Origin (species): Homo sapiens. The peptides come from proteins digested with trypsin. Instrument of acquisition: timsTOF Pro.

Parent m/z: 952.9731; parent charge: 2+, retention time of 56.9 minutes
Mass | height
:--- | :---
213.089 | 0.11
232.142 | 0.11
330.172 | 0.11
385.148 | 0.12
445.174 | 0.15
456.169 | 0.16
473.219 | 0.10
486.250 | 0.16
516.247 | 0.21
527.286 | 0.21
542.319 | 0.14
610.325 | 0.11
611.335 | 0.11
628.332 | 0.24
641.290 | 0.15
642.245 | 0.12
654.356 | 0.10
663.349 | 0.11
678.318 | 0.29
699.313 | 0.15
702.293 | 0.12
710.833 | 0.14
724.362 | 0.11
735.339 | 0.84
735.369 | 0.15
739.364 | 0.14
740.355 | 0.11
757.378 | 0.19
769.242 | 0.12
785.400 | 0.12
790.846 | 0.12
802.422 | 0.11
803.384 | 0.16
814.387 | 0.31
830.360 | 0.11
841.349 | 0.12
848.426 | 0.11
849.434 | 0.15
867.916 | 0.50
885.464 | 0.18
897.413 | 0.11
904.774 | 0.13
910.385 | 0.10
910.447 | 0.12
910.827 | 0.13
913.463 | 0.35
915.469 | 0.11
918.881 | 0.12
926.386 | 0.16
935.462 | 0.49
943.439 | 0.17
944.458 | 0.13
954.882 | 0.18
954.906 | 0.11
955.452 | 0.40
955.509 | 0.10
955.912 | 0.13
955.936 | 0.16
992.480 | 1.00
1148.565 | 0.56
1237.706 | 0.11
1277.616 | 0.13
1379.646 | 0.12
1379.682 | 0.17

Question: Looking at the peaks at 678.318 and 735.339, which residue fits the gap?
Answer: A gap of 57.021 fits glycine (G), residue mass 57.021.

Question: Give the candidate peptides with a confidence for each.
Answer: VAQLDTEGVGSLGPGYEGR
Certainty: high, 99%
Runners-up: n/a

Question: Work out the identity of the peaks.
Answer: 232.142 y2, 527.286 b5, 610.325 b6-H2O, 628.332 b6, 678.318 y6, 735.339 y7, 739.364 b7-H2O, 740.355 b7-NH3, 757.378 b7, 814.387 b8, 848.426 y8, 867.916 y17++, 885.464 a9, 913.463 b9, 935.462 y9, 944.458 prec-NH3++, 992.480 y10, 1148.565 y12, 1277.616 y13